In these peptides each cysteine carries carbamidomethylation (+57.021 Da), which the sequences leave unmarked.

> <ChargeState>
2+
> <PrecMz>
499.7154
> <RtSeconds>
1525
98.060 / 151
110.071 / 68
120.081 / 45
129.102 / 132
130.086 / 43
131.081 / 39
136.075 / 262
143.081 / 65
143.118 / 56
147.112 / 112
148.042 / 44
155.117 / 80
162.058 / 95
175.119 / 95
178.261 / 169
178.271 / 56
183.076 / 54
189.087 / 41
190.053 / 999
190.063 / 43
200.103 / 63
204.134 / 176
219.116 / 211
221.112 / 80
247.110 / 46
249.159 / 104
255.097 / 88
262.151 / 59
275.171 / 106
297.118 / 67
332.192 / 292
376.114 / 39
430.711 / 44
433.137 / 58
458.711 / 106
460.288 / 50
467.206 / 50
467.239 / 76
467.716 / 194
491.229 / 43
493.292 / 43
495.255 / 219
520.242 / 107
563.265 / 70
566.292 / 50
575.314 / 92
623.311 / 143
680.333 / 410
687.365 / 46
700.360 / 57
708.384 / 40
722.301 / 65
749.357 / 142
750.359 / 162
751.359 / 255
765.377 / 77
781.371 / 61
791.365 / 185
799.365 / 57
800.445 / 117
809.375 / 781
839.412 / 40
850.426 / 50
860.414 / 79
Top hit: (+42.01)-M(+15.99)EGGAYGAGK
Conf.: firm
Modifications: acetylation on the N-terminus and oxidation on M1 | Chemical formula: C41H63N11O16S | Monoisotopic mass: 997.4175 Da | Precursor error: -1.3 ppm | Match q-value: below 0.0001 | From protein: Synaptogyrin 1 (SYNGR1, A0A2I3LF98) | Residues: 1-10 | Observed mass: 997.416 Da | Stretches of unproven order: none
Peak annotations: 147.112 [y1], 204.134 [y2], 275.171 [y3], 332.192 [y4], 495.255 [y5], 566.292 [y6], 623.311 [y7], 680.333 [y8], 809.375 [y9], 190.053 [b1], 376.114 [b3], 433.137 [b4], 129.102 [y1-H2O], 130.086 [y1-NH3], 791.365 [y9-H2O], 255.097 [b2-CH4SO], 162.058 [a1], 467.716 [p-CH4SO++], 136.075 [Y immonium]

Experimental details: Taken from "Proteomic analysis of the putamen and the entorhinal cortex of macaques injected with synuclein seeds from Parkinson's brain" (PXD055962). Conditions of this sample: organism: Papio (baboon). Cleavage enzyme: trypsin. How were the spectra acquired? On Orbitrap Fusion Lumos, using HCD.